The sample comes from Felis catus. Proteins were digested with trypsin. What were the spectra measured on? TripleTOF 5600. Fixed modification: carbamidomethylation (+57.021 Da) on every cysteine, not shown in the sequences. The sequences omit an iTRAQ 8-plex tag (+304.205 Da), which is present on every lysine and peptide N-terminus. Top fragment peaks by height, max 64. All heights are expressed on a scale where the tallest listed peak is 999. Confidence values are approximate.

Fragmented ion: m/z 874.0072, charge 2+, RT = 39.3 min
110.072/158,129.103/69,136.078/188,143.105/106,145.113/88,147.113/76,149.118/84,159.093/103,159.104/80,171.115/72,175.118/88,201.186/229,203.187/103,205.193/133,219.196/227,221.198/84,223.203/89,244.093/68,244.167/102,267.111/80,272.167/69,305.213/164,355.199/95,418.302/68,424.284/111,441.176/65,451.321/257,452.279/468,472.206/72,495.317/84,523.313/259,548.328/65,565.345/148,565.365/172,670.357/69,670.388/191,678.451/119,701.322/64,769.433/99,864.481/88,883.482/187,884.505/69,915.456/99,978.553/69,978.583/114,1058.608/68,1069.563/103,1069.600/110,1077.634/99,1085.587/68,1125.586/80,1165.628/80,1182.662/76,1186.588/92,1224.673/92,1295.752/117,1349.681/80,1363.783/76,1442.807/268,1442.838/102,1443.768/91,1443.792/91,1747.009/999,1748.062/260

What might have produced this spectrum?
FAFVNWINK
How sure: 0.99

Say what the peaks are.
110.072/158 ?,129.103/69 ?,136.078/188 ?,143.105/106 ?,145.113/88 ?,147.113/76 ?,149.118/84 ?,159.093/103 imm W,159.104/80 ?,171.115/72 ?,175.118/88 ?,201.186/229 ?,203.187/103 ?,205.193/133 ?,219.196/227 ?,221.198/84 ?,223.203/89 ?,244.093/68 ?,244.167/102 ?,267.111/80 ?,272.167/69 ?,305.213/164 cleaved tag,355.199/95 ?,418.302/68 ?,424.284/111 a1+,441.176/65 ?,451.321/257 y1+,452.279/468 b1+,472.206/72 ?,495.317/84 a2+,523.313/259 b2+,548.328/65 y2-NH3+,565.345/148 ?,565.365/172 y2+,670.357/69 ?,670.388/191 b3+,678.451/119 y3+,701.322/64 ?,769.433/99 ?,864.481/88 ?,883.482/187 b5+,884.505/69 ?,915.456/99 ?,978.553/69 y5+,978.583/114 ?,1058.608/68 ?,1069.563/103 b6+,1069.600/110 ?,1077.634/99 y6+,1085.587/68 ?,1125.586/80 ?,1165.628/80 b7-NH3+,1182.662/76 b7+,1186.588/92 ?,1224.673/92 ?,1295.752/117 y8+,1349.681/80 ?,1363.783/76 ?,1442.807/268 ?,1442.838/102 ?,1443.768/91 ?,1443.792/91 ?,1747.009/999 p+,1748.062/260 ?

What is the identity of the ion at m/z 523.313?
Assignment for m/z 523.313: b2+, i.e. the first 2 residues (FA), charge 1+.

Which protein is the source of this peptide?
Lymphocyte cytosolic protein 1 (LCP1, A0ABI7ZKA3), residues 248 to 256.

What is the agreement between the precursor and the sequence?
The calculated m/z equals 874.0112; accordingly, the error equals -4.6 ppm.